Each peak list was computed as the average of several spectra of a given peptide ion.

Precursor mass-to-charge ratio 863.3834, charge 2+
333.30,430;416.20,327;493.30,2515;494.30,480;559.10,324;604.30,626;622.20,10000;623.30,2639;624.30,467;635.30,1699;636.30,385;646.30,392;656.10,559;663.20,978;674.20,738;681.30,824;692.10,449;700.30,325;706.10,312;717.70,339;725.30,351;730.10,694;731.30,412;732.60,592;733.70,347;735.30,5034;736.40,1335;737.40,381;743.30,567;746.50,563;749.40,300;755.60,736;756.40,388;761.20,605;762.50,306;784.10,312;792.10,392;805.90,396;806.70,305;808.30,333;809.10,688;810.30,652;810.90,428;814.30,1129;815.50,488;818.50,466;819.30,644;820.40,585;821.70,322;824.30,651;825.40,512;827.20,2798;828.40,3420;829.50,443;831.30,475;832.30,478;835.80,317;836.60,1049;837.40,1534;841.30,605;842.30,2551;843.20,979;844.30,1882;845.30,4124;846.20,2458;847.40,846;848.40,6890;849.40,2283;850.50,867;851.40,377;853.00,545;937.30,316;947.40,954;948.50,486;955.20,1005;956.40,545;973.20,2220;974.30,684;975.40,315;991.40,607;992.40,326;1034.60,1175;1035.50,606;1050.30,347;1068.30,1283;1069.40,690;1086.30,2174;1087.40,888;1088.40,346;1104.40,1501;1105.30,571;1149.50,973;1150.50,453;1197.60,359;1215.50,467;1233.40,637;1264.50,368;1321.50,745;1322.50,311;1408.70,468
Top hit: ESTSGDDSVLIEC(cam)SAR - almost certain, 99%
PTMs: carbamidomethylation on C13 | Elemental formula: C67H112N20O31S | Monoisotopic mass: 1724.7523 Da | Explained intensity: 44% | Bonds covered: 11 of 15 | Protein: Heat shock 70 kDa protein 14 (Hspa14, Q6AYB4) | Residues: 382-397 | Residues whose order the peaks leave open: E1-T3, S14-R16
Assignments: y3 = 333.30, y4 = 493.30, y4 isotope = 494.30, b6-H2O = 559.10, y5-H2O = 604.30, y5 = 622.20, y5 isotope = 623.30, b7-H2O = 674.20, b7 = 692.10, y6 = 735.30, y6 isotope = 736.40, b8-H2O = 761.20, y7 = 848.40, y7 isotope = 849.40, y8 = 947.40, y8 isotope = 948.50, b10 = 991.40, b10 isotope = 992.40, y9 = 1034.60, y9 isotope = 1035.50, b11 = 1104.40, b11 isotope = 1105.30, y10 = 1149.50, y10 isotope = 1150.50, b12-H2O = 1215.50, b12 = 1233.40, y11 = 1264.50, y12 = 1321.50, y12 isotope = 1322.50, y13 = 1408.70

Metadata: Taxon: Rattus norvegicus. Fragmentation method: CID. Fragment tolerance: 0.5 m/z.